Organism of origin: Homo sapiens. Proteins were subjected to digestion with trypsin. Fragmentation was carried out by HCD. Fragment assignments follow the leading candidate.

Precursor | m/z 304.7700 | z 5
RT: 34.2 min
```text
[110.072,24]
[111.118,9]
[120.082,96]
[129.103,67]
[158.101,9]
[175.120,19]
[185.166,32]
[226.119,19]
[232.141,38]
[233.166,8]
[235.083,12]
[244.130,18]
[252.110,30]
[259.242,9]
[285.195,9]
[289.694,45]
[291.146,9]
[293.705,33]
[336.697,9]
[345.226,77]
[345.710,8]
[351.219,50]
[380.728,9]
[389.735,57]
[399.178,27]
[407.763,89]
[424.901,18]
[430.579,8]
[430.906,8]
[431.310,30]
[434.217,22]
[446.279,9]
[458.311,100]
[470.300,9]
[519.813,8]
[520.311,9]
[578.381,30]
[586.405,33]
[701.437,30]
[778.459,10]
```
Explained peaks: 120.082 is F immonium, 129.103 is y1-H2O, 389.735 is y6(2+), 289.694 is y4(2+), 578.381 is y4, 431.310 is y3, 399.178 is int NHF, 110.072 is H immonium, 778.459 is y6, 446.279 is y7(2+), 520.311 is y8(2+) M+1, 380.728 is y6-H2O(2+), 430.579 is y10(3+), 519.813 is y8(2+)
Assignment: MVNHFIAEFKRK
Match probability: 0.99
Elemental formula: C70H110N20O16S
Precursor mass error: +0.4 ppm
Share of listed intensity explained: 38%
Backbone bonds with an ion: 6 of 11
Source protein: Heat shock cognate 71 kDa protein (HSPA8, P11142)
Observed mass: 1518.814 Da
Stretches of unproven order: M1-V2, N3-H4, A7-E8, K10-K12